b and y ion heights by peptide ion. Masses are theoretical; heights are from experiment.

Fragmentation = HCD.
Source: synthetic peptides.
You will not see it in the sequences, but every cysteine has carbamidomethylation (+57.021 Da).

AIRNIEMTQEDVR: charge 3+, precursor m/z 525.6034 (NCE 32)
[175.119,16.0] "y1"
[185.128,1.0] "b2"
[228.140,1.0] "b4²⁺"
[274.187,84.0] "y2"
[284.682,2.0] "b5²⁺"
[323.661,2.0] "y5²⁺"
[341.230,4.0] "b3"
[349.203,9.0] "b6²⁺"
[374.185,5.0] "y6²⁺"
[389.214,16.0] "y3"
[455.272,15.0] "b4"
[465.247,6.0] "b8²⁺"
[518.257,44.0] "y4"
[568.357,36.0] "b5"
[646.315,53.0] "y5"
[695.841,6.0] "y11²⁺"
[697.399,100.0] "b6"
[747.363,49.0] "y6"
[828.440,30.0] "b7"
[878.404,31.0] "y7"
[929.487,7.0] "b8"
[1007.446,2.0] "y8"

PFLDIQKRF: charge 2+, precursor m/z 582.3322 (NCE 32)
[166.086,15.0] "y1"
[245.128,49.0] "b2"
[322.187,8.0] "y2"
[358.213,5.0] "b3"
[403.730,5.0] "y6²⁺"
[450.282,8.0] "y3"
[460.272,17.0] "y7²⁺"
[473.239,18.0] "b4"
[499.793,8.0] "b8²⁺"
[533.806,30.0] "y8²⁺"
[578.341,20.0] "y4"
[691.425,36.0] "y5"
[806.452,63.0] "y6"
[919.536,100.0] "y7"
[1066.604,56.0] "y8"

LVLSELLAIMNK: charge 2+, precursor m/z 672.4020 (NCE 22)
[147.113,12.5] "y1"
[213.160,90.6] "b2"
[261.156,15.6] "y2"
[326.244,15.6] "b3"
[392.196,56.2] "y3"
[505.280,31.2] "y4"
[566.326,31.2] "y10²⁺"
[576.317,37.5] "y5"
[655.403,25.0] "b6"
[689.401,31.2] "y6"
[768.487,12.5] "b7"
[802.486,28.1] "y7"
[839.524,21.9] "b8"
[931.528,21.9] "y8"
[952.608,21.9] "b9"
[1018.560,62.5] "y9"
[1131.644,100.0] "y10"
[1230.713,6.2] "y11"

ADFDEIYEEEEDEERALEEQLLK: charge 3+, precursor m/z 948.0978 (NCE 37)
[147.113,86.0] "y1"
[187.071,63.0] "b2"
[260.197,100.0] "y2"
[334.140,20.0] "b3"
[373.281,33.0] "y3"
[449.167,50.0] "b4"
[501.340,21.0] "y4"
[578.209,50.0] "b5"
[614.848,4.0] "y10²⁺"
[630.382,19.0] "y5"
[679.370,14.0] "y11²⁺"
[691.293,6.0] "b6"
[736.883,8.0] "y12²⁺"
[759.425,14.0] "y6"
[801.404,10.0] "y13²⁺"
[865.926,10.0] "y14²⁺"
[872.509,5.0] "y7"
[930.447,20.0] "y15²⁺"
[943.546,8.0] "y8"
[994.968,28.0] "y16²⁺"
[1076.500,49.0] "y17²⁺"
[1133.042,12.0] "y18²⁺"
[1197.563,6.0] "y19²⁺"
[1228.690,8.0] "y10"
[1255.077,6.0] "y20²⁺"
[1357.732,14.0] "y11"
[1472.759,10.0] "y12"
[1730.844,8.0] "y14"
[1859.887,8.0] "y15"
[1988.929,3.0] "y16"

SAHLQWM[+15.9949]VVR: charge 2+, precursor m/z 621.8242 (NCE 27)
[159.076,1.0] "b2"
[175.119,11.0] "y1"
[274.187,4.0] "y2"
[296.135,57.0] "b3"
[373.256,4.0] "y3"
[409.219,24.0] "b4"
[520.291,6.0] "y4"
[537.278,16.0] "b5"
[542.790,100.0] "y8²⁺"
[578.308,7.0] "y9²⁺"
[706.370,21.0] "y5"
[723.357,4.0] "b6"
[834.429,40.0] "y6"
[870.393,3.0] "b7"
[947.513,31.0] "y7"
[969.461,3.0] "b8"
[1068.530,3.0] "b9"
[1084.572,2.0] "y8"

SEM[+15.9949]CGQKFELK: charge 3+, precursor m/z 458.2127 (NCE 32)
[147.113,84.0] "y1"
[217.082,55.0] "b2"
[260.197,100.0] "y2"
[268.658,2.0] "y4²⁺"
[332.705,7.0] "y5²⁺"
[364.117,6.0] "b3"
[389.239,15.0] "y3"
[425.245,20.0] "y7²⁺"
[505.260,54.0] "y8²⁺"
[524.148,2.0] "b4"
[536.308,47.0] "y4"
[578.778,78.0] "y9²⁺"
[581.169,2.0] "b5"
[643.299,15.0] "y10²⁺"
[664.403,22.0] "y5"
[709.228,2.0] "b6"
[792.461,5.0] "y6"
[837.323,1.0] "b7"
[849.483,32.0] "y7"
[1009.514,16.0] "y8"
[1113.434,2.0] "b9"

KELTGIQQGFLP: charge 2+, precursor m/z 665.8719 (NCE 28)
[116.071,100.0] "y1"
[229.155,31.0] "y2"
[258.145,1.0] "b2"
[371.229,5.0] "b3"
[449.753,3.0] "b8²⁺"
[472.277,4.0] "b4"
[478.264,17.0] "b9²⁺"
[529.298,8.0] "b5"
[551.798,20.0] "b10²⁺"
[608.340,5.0] "b11²⁺"
[642.382,15.0] "b6"
[689.362,1.0] "y6"
[770.441,6.0] "b7"
[898.499,5.0] "b8"
[955.521,24.0] "b9"
[1102.589,55.0] "b10"
[1215.673,43.0] "b11"

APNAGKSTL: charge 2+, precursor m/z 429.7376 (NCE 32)
[132.102,15.0] "y1"
[169.097,20.0] "b2"
[233.150,9.0] "y2"
[283.140,17.0] "b3"
[354.177,12.0] "b4"
[394.219,100.0] "y8²⁺"
[411.199,2.0] "b5"
[448.277,9.0] "y4"
[505.298,32.0] "y5"
[539.294,2.0] "b6"
[576.335,40.0] "y6"
[626.326,2.0] "b7"
[690.378,63.0] "y7"
[727.373,2.0] "b8"
[787.431,6.0] "y8"

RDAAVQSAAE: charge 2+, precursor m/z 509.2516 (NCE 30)
[148.060,80.3] "y1"
[219.098,100.0] "y2"
[257.143,6.1] "b5²⁺"
[290.135,9.1] "y3"
[321.172,36.4] "b6²⁺"
[364.688,39.4] "b7²⁺"
[377.167,4.5] "y4"
[400.206,7.6] "b8²⁺"
[414.210,21.2] "b4"
[505.225,4.5] "y5"
[513.278,62.1] "b5"
[641.337,48.5] "b6"
[675.331,7.6] "y7"
[728.369,40.9] "b7"
[799.406,98.5] "b8"
[870.443,50.0] "b9"

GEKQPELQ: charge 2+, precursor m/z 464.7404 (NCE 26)
[147.076,100.0] "y1"
[187.071,20.0] "b2"
[260.160,35.0] "y2"
[315.166,12.0] "b3"
[335.164,6.0] "b6²⁺"
[443.225,33.0] "b4"
[486.256,44.0] "y4"
[614.314,8.0] "y5"
[669.320,34.0] "b6"
[742.409,44.0] "y6"
[782.404,37.0] "b7"

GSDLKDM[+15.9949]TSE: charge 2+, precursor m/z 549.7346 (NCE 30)
[145.061,38.0] "b2"
[148.060,90.0] "y1"
[235.092,100.0] "y2"
[260.088,35.0] "b3"
[373.172,18.0] "b4"
[382.168,13.0] "b7²⁺"
[726.297,53.0] "y6"
[763.329,14.0] "b7"
[839.382,22.0] "y7"
[864.377,36.0] "b8"
[954.408,32.0] "y8"

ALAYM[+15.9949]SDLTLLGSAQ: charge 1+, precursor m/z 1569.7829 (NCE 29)
[147.076,2.8] "y1"
[185.128,2.8] "b2"
[218.114,4.2] "y2"
[256.166,8.5] "b3"
[305.146,2.8] "y3"
[362.167,8.5] "y4"
[419.229,12.7] "b4"
[475.251,19.7] "y5"
[566.264,29.6] "b5"
[588.335,23.9] "y6"
[653.296,12.7] "b6"
[689.383,18.3] "y7"
[768.323,76.1] "b7"
[802.467,7.0] "y8"
[881.407,66.2] "b8"
[982.455,100.0] "b9"
[1004.526,2.8] "y10"
[1095.539,91.6] "b10"
[1208.623,53.5] "b11"
[1265.645,16.9] "b12"
[1352.677,8.5] "b13"
[1423.714,5.6] "b14"

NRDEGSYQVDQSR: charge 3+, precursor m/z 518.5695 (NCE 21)
[175.119,2.0] "y1"
[253.122,3.0] "y4²⁺"
[262.151,7.0] "y2"
[271.151,1.0] "b2"
[302.656,16.0] "y5²⁺"
[330.141,5.0] "b6²⁺"
[366.685,17.0] "y6²⁺"
[386.178,1.0] "b3"
[390.210,15.0] "y3"
[411.672,18.0] "b7²⁺"
[448.217,15.0] "y7²⁺"
[475.702,54.0] "b8²⁺"
[505.237,98.0] "y4"
[515.221,5.0] "b4"
[525.236,19.0] "b9²⁺"
[572.242,10.0] "b5"
[582.749,3.0] "b10²⁺"
[604.305,100.0] "y5"
[659.274,59.0] "b6"
[690.295,1.0] "b12²⁺"
[732.363,32.0] "y6"
[822.338,27.0] "b7"
[895.427,2.0] "y7"
[950.396,25.0] "b8"